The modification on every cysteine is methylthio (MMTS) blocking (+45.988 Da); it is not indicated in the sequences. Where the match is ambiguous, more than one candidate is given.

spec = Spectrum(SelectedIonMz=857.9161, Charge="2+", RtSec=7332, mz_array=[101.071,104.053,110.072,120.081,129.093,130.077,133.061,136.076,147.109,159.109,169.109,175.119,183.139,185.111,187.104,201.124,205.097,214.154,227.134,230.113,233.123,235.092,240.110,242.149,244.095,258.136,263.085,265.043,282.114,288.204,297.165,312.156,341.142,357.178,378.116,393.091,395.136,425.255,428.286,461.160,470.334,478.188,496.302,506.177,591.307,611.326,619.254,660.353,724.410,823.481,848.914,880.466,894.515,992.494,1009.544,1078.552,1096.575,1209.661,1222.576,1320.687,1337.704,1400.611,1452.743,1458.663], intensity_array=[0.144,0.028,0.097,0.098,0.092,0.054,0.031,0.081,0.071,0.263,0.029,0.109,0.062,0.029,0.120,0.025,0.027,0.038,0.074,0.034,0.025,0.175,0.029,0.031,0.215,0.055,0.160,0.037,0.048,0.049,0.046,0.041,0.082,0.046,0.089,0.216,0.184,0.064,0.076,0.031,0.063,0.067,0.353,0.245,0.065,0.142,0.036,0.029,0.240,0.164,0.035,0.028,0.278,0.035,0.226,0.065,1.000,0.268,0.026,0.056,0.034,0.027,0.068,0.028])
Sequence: ICDQISDAVLDAHLR (confidence 0.99)
Observed mass: 1713.818 Da
Fragment ions:
| m/z | ion |
|---|---|
| 1096.575 | y10 |
| 496.302 | y4 |
| 894.515 | y8 |
| 1209.661 | y11 |
| 506.177 | b4 |
| 724.410 | y6 |
| 1009.544 | y9 |
| 393.091 | int(CDQ) |
| 244.095 | int(DQ) |
| 235.092 | a2 |
| 823.481 | y7 |
| 263.085 | b2 |
| 101.071 | imm Q |
| 611.326 | y5 |
| 175.119 | y1 |
| 110.072 | imm H |
| 378.116 | b3 |
| 1452.743 | y13 |
| 1078.552 | y10-H2O |
| 425.255 | y3 |
| 1320.687 | y12-NH3 |
| 288.204 | y2 |
| 357.178 | int(DQI) |
| 214.154 | int(QI-CO) |
| 619.254 | b5 |
| 848.914 | precursor-H2O²⁺ |
| 1337.704 | y12 |
| 242.149 | int(QI) |
| 660.353 | y12-H2O²⁺ |
| 201.124 | int(IS) |

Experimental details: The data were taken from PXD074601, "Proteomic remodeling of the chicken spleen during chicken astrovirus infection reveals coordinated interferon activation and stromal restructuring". Taxonomy: Gallus gallus. Spleen homogenized in SDS buffer, FASP digestion with trypsin/LysC after TCEP reduction and MMTS alkylation; nanoAcquity UPLC RP-18 160 min gradient, Q Exactive, data-dependent top-12 MS/MS, label-free quantification. Recorded for this sample: strain: specific-pathogen-free White Leghorn; material: spleen; time: 4 days post-infection. Digest: trypsin. MS instrument: Q Exactive.